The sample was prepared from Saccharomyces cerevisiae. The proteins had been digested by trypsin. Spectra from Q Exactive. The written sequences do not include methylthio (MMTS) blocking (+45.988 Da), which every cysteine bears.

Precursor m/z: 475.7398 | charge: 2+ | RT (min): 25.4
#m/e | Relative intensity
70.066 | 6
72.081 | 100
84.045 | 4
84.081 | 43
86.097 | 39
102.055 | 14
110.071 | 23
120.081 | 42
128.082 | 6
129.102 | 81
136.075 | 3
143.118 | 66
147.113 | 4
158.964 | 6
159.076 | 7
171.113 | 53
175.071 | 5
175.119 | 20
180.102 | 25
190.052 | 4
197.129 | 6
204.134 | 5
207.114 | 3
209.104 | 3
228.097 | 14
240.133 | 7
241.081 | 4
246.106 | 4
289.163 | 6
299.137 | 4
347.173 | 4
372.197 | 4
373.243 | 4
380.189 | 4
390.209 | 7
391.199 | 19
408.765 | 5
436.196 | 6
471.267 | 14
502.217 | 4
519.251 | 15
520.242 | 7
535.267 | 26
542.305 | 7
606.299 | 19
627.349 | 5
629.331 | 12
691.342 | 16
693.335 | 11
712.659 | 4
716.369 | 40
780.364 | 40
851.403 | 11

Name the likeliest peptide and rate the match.
VASSAVM(ox)NR
Confidence in the match: 0.99

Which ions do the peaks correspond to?
175.119: y1; 289.163: y2; 436.196: y3; 535.267: y4; 606.299: y5; 693.335: y6; 347.173: y6²⁺; 780.364: y7; 851.403: y8; 171.113: b2; 372.197: y3-CH4SO; 471.267: y4-CH4SO; 542.305: y5-CH4SO; 716.369: y7-CH4SO; 240.133: b3-H2O; 143.118: a2; 159.076: internal AS; 175.071: internal SS; 72.081: V immonium

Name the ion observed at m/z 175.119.
m/z 175.119 is labelled y1, which refers to the last residue (R), charge 1+.

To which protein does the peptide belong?
Nucleoporin NUP2 (NUP2, P32499), residues 30 to 38.

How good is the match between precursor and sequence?
That is an error of -0.1 ppm, since the calculated m/z is 475.7398.

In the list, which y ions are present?
y1, y2, y3, y4, y5, y6, y7 and y8.